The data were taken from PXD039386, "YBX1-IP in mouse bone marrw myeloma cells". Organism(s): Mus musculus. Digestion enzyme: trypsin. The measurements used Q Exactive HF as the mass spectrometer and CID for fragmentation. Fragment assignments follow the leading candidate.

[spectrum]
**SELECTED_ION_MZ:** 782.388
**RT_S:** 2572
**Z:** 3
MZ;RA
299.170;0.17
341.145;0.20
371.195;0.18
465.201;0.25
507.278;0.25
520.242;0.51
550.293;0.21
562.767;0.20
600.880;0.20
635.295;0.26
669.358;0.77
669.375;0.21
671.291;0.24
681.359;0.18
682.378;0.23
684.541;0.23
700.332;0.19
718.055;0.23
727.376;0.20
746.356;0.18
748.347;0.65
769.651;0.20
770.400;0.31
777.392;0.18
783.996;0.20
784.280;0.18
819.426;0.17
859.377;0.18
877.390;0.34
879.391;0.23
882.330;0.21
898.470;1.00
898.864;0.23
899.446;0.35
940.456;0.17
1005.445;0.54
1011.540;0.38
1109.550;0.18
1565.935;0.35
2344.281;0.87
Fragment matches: y4 520.242, y6 +DL 748.347, y7 +E 877.390, y8 +Q 1005.445, b5 669.358, b6 +T 770.400, b7 +Q 898.470, b8 +I 1011.540, y7-18 859.377, int(ELQ) 371.195
First choice: [+27.9949]-IRELETQISELQEDLESER [35%]
Neutral mass: 2344.142 Da